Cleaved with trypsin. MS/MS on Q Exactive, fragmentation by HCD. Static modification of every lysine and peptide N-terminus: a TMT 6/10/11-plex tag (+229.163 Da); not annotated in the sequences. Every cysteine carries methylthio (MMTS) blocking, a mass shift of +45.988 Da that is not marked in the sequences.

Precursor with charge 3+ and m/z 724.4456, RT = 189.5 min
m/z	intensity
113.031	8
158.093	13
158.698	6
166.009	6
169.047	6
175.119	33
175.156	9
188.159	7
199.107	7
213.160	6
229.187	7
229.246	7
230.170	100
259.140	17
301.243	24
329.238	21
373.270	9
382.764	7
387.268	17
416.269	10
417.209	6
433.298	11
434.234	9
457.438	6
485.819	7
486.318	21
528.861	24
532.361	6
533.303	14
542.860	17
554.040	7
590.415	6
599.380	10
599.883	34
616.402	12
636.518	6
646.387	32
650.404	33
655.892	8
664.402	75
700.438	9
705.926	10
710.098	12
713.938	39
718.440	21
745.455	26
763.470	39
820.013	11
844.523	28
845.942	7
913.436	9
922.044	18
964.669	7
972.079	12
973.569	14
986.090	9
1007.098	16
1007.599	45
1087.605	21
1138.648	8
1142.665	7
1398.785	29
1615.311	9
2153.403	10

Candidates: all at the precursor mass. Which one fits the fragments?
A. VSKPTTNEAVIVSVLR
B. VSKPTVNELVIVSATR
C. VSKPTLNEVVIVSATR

C, VSKPTLNEVVIVSATR. Matches among the b and y ions: 7 for A, 14 for B and 20 for C.

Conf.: almost certain, 99%
Explained peaks: 175.119 -> y1, 434.234 -> y4, 533.303 -> y5, 646.387 -> y6, 745.455 -> y7, 844.523 -> y8, 973.569 -> y9, 1087.605 -> y10, 1398.785 -> y13, 922.044 -> y15^2, 329.238 -> b1, 416.269 -> b2, 387.268 -> b3^2, 486.318 -> b5^2, 542.860 -> b6^2, 599.883 -> b7^2, 664.402 -> b8^2, 713.938 -> b9^2, 763.470 -> b10^2, 820.013 -> b11^2, 158.093 -> y1-NH3, 259.140 -> y2-NH3, 417.209 -> y4-NH3, 655.892 -> b8-NH3^2, 301.243 -> a1, 718.440 -> precursor-H2O^3, 199.107 -> int PT, 213.160 -> int VI, 230.170 -> whole tag